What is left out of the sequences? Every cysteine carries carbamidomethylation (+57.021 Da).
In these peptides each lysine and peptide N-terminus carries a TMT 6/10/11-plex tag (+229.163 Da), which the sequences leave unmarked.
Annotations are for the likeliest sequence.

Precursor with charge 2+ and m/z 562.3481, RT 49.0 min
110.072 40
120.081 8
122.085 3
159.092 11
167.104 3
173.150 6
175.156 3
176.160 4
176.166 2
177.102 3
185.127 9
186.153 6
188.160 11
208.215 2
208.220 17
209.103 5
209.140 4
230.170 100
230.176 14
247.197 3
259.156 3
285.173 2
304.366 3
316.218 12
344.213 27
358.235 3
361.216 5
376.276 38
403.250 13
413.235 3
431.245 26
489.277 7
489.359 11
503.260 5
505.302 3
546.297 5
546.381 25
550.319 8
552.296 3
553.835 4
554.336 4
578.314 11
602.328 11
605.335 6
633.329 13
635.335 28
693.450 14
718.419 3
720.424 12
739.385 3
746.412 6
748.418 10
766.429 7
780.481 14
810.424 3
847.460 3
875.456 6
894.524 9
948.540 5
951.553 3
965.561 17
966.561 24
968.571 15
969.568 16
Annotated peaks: 376.276 is y1, 489.359 is y2, 693.450 is y4, 780.481 is y5, 344.213 is b2, 431.245 is b3, 635.335 is b5, 748.418 is b6, 413.235 is b3-H2O, 316.218 is a2, 403.250 is a3, 720.424 is a6, 553.835 is precursor-NH3 2+, 120.081 is imm(F), 230.170 is tag ion, 554.336 is precursor-NH3 2+ isotope
Ranking: {"GGSGFLK": "tentative, 50%", "GGSFGLK": "speculative, 15%"}
Two adjacent residues could be the other way round.
Neutral mass: 1122.682 Da

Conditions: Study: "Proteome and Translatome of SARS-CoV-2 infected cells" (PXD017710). The sample was taken from Homo sapiens. Sample conditions: run type: fraction series; material: cells; fraction: 7. Cleavage enzyme: trypsin. Spectra were acquired by HCD fragmentation; the instrument was Q Exactive HF.